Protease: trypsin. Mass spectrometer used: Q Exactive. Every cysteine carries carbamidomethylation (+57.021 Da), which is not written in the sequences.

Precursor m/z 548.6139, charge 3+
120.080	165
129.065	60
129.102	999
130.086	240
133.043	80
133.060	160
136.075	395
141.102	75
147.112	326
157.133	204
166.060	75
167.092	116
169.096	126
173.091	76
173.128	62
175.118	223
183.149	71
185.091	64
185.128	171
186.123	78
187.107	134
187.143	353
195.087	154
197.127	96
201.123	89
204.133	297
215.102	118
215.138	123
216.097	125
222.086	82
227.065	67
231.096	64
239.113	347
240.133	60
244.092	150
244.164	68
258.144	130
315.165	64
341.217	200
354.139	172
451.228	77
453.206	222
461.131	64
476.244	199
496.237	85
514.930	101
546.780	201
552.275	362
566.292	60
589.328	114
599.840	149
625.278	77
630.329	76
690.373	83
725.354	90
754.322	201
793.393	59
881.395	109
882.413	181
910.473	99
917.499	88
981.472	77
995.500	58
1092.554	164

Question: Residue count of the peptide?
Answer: Residue count: 14.

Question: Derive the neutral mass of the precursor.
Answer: It comes to 1642.820 Da, via (m/z − 1.00728) × 3.

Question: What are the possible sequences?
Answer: THDVVPLKEEYEGK
P(correct): 0.99

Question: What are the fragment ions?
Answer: 147.112 y1, 204.133 y2, 167.092 y3++, 496.237 y4, 625.278 y5, 754.322 y6, 882.413 y7, 995.500 y8, 1092.554 y9, 546.780 y9++, 514.930 y13+++, 239.113 b2, 354.139 b3, 453.206 b4, 552.275 b5, 129.102 y1-H2O, 130.086 y1-NH3, 186.123 y2-H2O, 187.107 y2-NH3, 315.165 y3-H2O, 451.228 internal-HDVV, 136.075 Imm-Y